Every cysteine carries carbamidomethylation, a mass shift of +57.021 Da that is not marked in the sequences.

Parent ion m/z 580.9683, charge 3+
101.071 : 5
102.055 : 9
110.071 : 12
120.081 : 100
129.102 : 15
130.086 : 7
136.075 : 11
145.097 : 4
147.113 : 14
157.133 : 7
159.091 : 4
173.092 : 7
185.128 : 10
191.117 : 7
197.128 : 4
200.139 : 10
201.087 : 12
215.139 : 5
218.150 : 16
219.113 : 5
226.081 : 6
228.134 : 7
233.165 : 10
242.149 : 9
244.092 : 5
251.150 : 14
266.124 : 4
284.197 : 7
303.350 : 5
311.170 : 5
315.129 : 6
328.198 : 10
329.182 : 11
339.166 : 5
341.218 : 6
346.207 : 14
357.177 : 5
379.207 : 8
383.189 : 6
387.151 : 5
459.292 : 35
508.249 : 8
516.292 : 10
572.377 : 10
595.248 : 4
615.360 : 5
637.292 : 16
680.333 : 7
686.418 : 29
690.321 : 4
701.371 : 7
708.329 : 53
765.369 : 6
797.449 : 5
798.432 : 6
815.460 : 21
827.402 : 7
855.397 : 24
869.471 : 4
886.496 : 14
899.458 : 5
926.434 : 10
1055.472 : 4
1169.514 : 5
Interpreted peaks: y1 at 147.113, y5 at 572.377, y6 at 686.418, y7 at 815.460, b3 at 284.197, b8 at 926.434, b9 at 1055.472, b10 at 1169.514, y1-H2O at 129.102, y1-NH3 at 130.086, y7-H2O at 797.449, y7-NH3 at 798.432, Imm-E at 102.055
Top hit: LGIM[+15.9949]TDKIENPSLKK with a calcium ion in place of two protons (+37.947 Da); the site is not settled
Reliability: 40%

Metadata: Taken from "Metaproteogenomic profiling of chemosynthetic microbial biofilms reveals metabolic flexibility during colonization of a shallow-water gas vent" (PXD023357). Sample details: organism: microbial mat metagenome (Epsilon- and Gammaproteobacteria); material: filamentous microbial biofilm; setting: shallow-water marine gas vent, about 3 m depth; extract: total protein, Laemmli buffer and urea, in-gel trypsin digest; method: label-free nanoLC-MS/MS, C18, Q Exactive HF, data-dependent acquisition. The protein sample was treated with trypsin for digestion.